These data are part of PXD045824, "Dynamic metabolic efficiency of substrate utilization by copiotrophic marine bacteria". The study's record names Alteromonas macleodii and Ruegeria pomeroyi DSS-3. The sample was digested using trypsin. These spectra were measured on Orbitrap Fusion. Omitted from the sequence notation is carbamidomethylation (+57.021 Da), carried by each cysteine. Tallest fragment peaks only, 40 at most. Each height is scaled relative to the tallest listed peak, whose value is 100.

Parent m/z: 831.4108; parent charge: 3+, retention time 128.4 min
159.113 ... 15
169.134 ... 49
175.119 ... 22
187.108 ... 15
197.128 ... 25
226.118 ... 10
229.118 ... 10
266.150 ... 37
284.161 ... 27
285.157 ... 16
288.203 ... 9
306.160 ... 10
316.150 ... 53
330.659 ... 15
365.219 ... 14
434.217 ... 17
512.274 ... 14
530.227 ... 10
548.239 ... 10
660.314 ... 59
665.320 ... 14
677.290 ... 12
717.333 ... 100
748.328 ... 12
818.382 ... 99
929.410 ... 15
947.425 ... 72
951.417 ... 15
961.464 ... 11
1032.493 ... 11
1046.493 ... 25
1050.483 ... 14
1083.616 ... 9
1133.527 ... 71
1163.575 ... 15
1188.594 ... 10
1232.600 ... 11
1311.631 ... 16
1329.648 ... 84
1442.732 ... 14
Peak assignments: 175.12 (y1 +R) | 306.16 (y2 +M) | 434.22 (y3 +Q) | 660.31 (y5 +PE) | 330.66 (y5^2) | 717.33 (y6 +G) | 818.38 (y7 +T) | 947.43 (y8 +E) | 1046.49 (y9 +V) | 1133.53 (y10 +S) | 1232.60 (y11 +V) | 1329.65 (y12 +P) | 1442.73 (y13 +L) | 316.15 (b3 +SDL) | 548.24 (b5 +MT) | 951.42 (b9) | 1050.48 (b10 +V) | 1163.58 (b11 +L) | 929.41 (y8-H2O) | 1311.63 (y12-H2O) | 530.23 (b5-H2O) | 677.29 (b6-H2O) | 748.33 (b7-H2O) | 159.11 (int(VS-CO)) | 169.13 (int(PV-CO)) | 187.11 (int(VS)) | 197.13 (int(PV)) | 229.12 (int(DL)) | 266.15 (int(PVS-H2O)) | 284.16 (int(PVS)) | 285.16 (int(QGV)) | 512.27 (int(PVSVE))
Top hit: SDLMTFAQGVLPVSVETGPEQMR
Estimated probability: 0.99
Mods: none
Cleavages seen: 15 of 22
Protein match: OmpA family protein (SPO1462, Q5LTF2)
Measured neutral mass: 2491.211 Da
Order not fixed by the main ion series: S1-L3, M4-T5, F6-G9, P19-E20